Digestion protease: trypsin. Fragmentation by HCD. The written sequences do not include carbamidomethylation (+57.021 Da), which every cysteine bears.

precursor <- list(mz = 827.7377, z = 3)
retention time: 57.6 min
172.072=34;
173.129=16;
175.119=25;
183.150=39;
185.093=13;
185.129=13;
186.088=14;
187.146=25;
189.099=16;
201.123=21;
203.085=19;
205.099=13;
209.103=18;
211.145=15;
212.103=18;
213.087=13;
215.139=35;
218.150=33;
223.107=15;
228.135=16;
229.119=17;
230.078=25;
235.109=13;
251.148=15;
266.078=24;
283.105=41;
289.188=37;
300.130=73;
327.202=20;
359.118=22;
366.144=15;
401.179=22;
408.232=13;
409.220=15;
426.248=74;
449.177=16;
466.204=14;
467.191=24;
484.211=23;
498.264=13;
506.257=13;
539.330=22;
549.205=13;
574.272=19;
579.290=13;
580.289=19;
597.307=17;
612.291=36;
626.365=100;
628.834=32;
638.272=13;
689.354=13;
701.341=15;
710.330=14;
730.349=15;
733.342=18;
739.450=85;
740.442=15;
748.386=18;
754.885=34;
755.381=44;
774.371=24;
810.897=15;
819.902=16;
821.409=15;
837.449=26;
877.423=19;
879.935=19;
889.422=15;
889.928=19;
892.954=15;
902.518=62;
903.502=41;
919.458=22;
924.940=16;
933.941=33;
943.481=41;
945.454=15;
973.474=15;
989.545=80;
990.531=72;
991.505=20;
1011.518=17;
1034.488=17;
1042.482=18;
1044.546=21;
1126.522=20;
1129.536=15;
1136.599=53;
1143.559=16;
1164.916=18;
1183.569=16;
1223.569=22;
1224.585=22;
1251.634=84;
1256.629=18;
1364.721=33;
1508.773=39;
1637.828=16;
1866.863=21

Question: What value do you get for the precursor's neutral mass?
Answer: 2480.191 Da, from (m/z − 1.00728) × 3.

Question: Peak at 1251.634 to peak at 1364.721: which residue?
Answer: Measured gap 113.087 versus residue mass 113.084: a match to leucine or isoleucine (L/I).

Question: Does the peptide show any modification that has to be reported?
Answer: No, none to report.

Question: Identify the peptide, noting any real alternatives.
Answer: NGQTTLNDEGSLDFSYLSLHAAK
Estimated probability: 99%
Alternative assignments: n/a

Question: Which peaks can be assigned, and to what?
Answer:
y6: 626.365
y7: 739.450
y11: 1251.634
y9: 989.545
y4: 426.248
b3: 300.130
y8: 902.518
y10: 1136.599
y14 2+ 13C: 755.381
b3-NH3: 283.105
y14: 1508.773
y3: 289.188
int(TL): 215.139
y14 2+: 754.885
b2: 172.072
y12: 1364.721
y2: 218.150
y17 2+: 933.941
int(TL-CO): 187.146
int(ND): 230.078
b5-H2O: 484.211
int(NDE): 359.118
y5: 539.330
b4: 401.179
y2-NH3: 201.123
y17: 1866.863
int(HA): 209.103
int(LD): 229.119
b6-H2O: 597.307
y15: 1637.828
y17-H2O 2+: 924.940
int(LN): 228.135
y4-NH3: 409.220
y15-NH3 2+: 810.897
int(LH): 251.148
int(GQ): 186.088
int(FS): 235.109

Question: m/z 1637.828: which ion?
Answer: mz=1637.828; ion=y15; description=the last 15 residues (EGSLDFSYLSLHAAK), charge 1+

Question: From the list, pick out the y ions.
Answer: y2, y3, y4, y5, y6, y7, y8, y9, y10, y11, y12, y14, y15 and y17.